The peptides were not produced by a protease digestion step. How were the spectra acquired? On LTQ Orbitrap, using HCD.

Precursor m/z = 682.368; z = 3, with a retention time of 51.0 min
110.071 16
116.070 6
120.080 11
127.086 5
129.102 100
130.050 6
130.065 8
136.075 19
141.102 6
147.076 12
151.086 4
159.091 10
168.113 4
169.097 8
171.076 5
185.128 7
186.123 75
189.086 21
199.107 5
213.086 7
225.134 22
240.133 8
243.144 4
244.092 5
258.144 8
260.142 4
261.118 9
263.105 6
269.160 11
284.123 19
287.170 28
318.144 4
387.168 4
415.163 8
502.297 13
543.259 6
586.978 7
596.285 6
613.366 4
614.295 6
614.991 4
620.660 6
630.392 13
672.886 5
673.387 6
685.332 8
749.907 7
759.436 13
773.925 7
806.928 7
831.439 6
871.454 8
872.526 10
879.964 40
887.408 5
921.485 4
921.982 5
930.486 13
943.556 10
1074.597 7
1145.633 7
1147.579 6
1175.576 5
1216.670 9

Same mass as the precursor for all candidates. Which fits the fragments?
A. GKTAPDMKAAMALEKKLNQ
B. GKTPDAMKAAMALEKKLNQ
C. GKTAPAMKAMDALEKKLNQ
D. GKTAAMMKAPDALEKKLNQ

B (GKTPDAMKAAMALEKKLNQ). How many b and y ions does each candidate match? 15 for A, 17 for B, 11 for C and 11 for D.

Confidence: 0.99
Labelled peaks: {"130.050": "y1-NH3", "147.076": "y1", "168.113": "b2-H2O", "169.097": "b2-NH3", "185.128": "int(AL)", "186.123": "b2", "199.107": "int(TP)", "213.086": "int(PD)", "240.133": "int(EK-H2O)", "244.092": "y2-NH3", "258.144": "int(EK)", "260.142": "int(MK)", "261.118": "y2", "269.160": "b3-H2O", "284.123": "int(PDA)", "287.170": "b3", "415.163": "int(PDAM)", "502.297": "y4", "543.259": "b11-NH3^2", "586.978": "y16^3", "613.366": "y5-NH3", "614.295": "int(PDAMKA)", "620.660": "y17^3", "630.392": "y5", "672.886": "y12^2", "673.387": "y12^2 isotope", "759.436": "y6", "773.925": "y14^2", "831.439": "y15^2", "871.454": "y16-NH3^2", "872.526": "y7", "879.964": "y16^2", "921.485": "y17-H2O^2", "921.982": "y17-NH3^2", "930.486": "y17^2", "943.556": "y8", "1074.597": "y9", "1145.633": "y10", "1216.670": "y11"}